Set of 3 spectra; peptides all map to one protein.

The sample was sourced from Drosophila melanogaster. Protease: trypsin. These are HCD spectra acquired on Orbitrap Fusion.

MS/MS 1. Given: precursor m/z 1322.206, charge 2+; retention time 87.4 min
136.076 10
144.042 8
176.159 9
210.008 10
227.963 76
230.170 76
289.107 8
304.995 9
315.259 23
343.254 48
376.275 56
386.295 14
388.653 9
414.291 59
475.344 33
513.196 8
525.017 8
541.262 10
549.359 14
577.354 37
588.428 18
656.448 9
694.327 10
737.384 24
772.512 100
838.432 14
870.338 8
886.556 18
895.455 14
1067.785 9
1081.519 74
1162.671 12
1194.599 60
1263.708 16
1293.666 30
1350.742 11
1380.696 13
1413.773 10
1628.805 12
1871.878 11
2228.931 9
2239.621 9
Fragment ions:
| m/z | ion |
|---|---|
| 136.08 | immonium Y |
| 230.17 | cleaved tag |
| 315.26 | a1 |
| 343.25 | b1 |
| 376.28 | y1 |
| 386.30 | a2 |
| 414.29 | b2 |
| 475.34 | y2 |
| 549.36 | a3 |
| 577.35 | b3 |
| 588.43 | y3 |
| 737.38 | b4 |
| 772.51 | y5 |
| 838.43 | b5 |
| 886.56 | y6 |
| 895.46 | b6 |
| 1081.52 | b8 |
| 1162.67 | y8 |
| 1194.60 | b9 |
| 1263.71 | y9 |
| 1293.67 | b10 |
| 1350.74 | y10 |
| 1380.70 | b11 |
| 1628.81 | b13 |
Rank 1: [+229.1629]-LAYC[+57.0215]TGGEIVSTFENPSLVK[+229.1629] (very strong, 99%)

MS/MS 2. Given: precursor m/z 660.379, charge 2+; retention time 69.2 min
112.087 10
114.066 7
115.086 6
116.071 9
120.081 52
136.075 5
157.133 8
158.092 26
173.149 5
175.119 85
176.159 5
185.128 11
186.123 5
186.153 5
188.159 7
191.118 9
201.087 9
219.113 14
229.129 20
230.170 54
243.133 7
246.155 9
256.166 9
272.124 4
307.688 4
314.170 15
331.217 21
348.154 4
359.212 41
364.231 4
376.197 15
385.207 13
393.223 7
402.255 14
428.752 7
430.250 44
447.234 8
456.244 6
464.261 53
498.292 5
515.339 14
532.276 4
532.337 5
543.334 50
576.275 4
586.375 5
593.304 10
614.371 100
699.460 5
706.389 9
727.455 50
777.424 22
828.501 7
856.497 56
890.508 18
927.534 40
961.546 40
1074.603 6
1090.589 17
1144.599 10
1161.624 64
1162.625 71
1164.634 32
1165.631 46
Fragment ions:
| m/z | ion |
|---|---|
| 112.09 | immonium R-NH3 |
| 120.08 | immonium F |
| 157.13 | AI-CO internal |
| 158.09 | y1-NH3 |
| 175.12 | y1 |
| 185.13 | AI internal |
| 191.12 | AF-CO internal |
| 201.09 | EA internal |
| 219.11 | AF internal |
| 229.13 | y2-NH3 |
| 230.17 | cleaved tag |
| 243.13 | IE internal |
| 246.16 | y2 |
| 256.17 | AIA internal |
| 314.17 | AIE internal |
| 331.22 | a1 |
| 348.15 | EAF internal |
| 359.21 | b1 |
| 376.20 | y3-NH3 |
| 385.21 | AIEA internal |
| 393.22 | y3 |
| 402.26 | a2 |
| 430.25 | b2 |
| 447.23 | y4-NH3 |
| 464.26 | y4 |
| 515.34 | a3 |
| 543.33 | b3 |
| 576.28 | y5-NH3 |
| 586.38 | a4 |
| 593.30 | y5 |
| 614.37 | b4 |
| 699.46 | a5 |
| 706.39 | y6 |
| 727.46 | b5 |
| 777.42 | y7 |
| 828.50 | a6 |
| 856.50 | b6 |
| 890.51 | y8 |
| 927.53 | b7 |
| 961.55 | y9 |
| 1074.60 | b8 |
Rank 1: [+229.1629]-EAIAIEAFAR (very strong, 99%)

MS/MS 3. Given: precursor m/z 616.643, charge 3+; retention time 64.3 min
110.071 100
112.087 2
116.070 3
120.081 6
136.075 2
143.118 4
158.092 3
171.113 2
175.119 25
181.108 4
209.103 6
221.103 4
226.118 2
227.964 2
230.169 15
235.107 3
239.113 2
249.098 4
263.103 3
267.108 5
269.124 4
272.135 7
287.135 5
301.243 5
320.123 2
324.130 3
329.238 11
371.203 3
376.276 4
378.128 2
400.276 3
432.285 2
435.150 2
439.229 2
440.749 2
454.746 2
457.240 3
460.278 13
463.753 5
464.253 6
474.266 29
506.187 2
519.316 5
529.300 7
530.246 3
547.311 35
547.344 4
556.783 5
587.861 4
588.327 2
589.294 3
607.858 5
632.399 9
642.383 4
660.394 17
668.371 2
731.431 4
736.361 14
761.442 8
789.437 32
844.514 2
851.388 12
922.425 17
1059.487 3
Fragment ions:
| m/z | ion |
|---|---|
| 110.07 | immonium H |
| 112.09 | immonium R-NH3 |
| 120.08 | immonium F |
| 143.12 | GI-CO internal |
| 158.09 | y1-NH3 |
| 171.11 | GI internal |
| 175.12 | y1 |
| 181.11 | HA-CO internal |
| 209.10 | HA internal |
| 230.17 | cleaved tag |
| 235.11 | DF-CO internal |
| 239.11 | EH-CO internal |
| 249.10 | EH-H2O internal |
| 263.10 | DF internal |
| 267.11 | EH internal |
| 287.14 | y2-NH3 |
| 301.24 | a1 |
| 320.12 | FDG internal |
| 324.13 | HAD internal |
| 329.24 | b1 |
| 378.13 | DFD internal |
| 432.29 | a2 |
| 435.15 | DFDG internal |
| 454.75 | b6-H2O 2+ |
| 457.24 | y4-NH3 |
| 460.28 | b2 |
| 463.75 | b6 2+ |
| 474.27 | y4 |
| 519.32 | a3 |
| 529.30 | b3-H2O |
| 530.25 | y9 2+ |
| 547.31 | b3 |
| 556.78 | b8 2+ |
| 589.29 | y5 |
| 632.40 | a4 |
| 642.38 | b4-H2O |
| 660.39 | b4 |
| 736.36 | y6 |
| 761.44 | a5 |
| 789.44 | b5 |
| 851.39 | y7 |
| 922.43 | y8 |
| 1059.49 | y9 |
Rank 1: [+229.1629]-VMSIEHADFDGIER (very strong, 99%)

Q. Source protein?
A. T-complex protein 1 subunit beta (CCT2, Q9W392).

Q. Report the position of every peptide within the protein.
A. VMSIEHADFDGIER (309-322), LAYCTGGEIVSTFENPSLVK (323-342), EAIAIEAFAR (432-441).

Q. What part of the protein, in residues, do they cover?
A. 44 of 535 residues (8%).